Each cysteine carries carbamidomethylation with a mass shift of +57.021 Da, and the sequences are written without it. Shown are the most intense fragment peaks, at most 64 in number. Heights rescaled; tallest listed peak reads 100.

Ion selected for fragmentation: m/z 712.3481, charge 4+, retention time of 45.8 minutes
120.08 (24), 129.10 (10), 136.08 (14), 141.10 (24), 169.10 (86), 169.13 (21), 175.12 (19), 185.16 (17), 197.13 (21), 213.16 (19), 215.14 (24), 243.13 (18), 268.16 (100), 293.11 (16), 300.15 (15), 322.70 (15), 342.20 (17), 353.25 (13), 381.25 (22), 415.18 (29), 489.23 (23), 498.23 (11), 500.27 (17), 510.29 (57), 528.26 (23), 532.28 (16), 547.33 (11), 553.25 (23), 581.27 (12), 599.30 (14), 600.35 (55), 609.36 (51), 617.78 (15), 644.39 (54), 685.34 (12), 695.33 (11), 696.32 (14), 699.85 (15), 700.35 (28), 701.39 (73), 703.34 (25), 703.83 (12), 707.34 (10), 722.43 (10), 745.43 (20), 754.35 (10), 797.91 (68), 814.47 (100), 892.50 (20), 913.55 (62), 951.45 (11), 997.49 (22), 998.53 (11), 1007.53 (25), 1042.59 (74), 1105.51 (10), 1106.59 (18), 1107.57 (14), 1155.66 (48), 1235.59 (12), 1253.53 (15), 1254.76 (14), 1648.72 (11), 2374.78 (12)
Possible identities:
* IEYHPNGPNTEPVYEVDFTPPFKR: 0.90
PTMs: none; Chemical formula: C132H188N32O39; Calculated monoisotopic mass: 2845.3711 Da; Error: -2.8 ppm; Intensity explained: 27%; Source protein: Lysine--tRNA ligase (kars-1, Q22099); Position in protein: 350-373; Species: Caenorhabditis elegans; Neutral mass: 2845.363 Da; Order not shown by the fragments: I1-E2, Y3-N6, G7-E11, P12-V13, Y14-E15, P21-K23
Labelled peaks:
mz,ion
797.91,y13++
644.39,y5
1007.53,y8
120.08,immonium F
215.14,a2
489.23,EPVY internal
553.25,b10-H2O++
892.50,y7
745.43,y6
175.12,y1
243.13,b2
1106.59,y9
532.28,y13+++
617.78,b11-H2O++
699.85,y11++
322.70,y5++
136.08,immonium Y
581.27,PNGPNT internal
547.33,y4
754.35,b6
1105.51,b10-H2O

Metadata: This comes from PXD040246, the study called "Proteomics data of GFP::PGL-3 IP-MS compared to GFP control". The sample was taken from Caenorhabditis elegans. Embryo extracts incubated with GFP-Trap beads, washed, boiled in SDS buffer, SDS-PAGE and in-gel digestion; nanoLC (C18, 73-min gradient) on Orbitrap Exploris 480 with FAIMS Pro (CV -45/-65), DDA, label-free quantification. The enzyme used for digestion was trypsin. Note that the data were acquired on Orbitrap Exploris 480 with HCD fragmentation.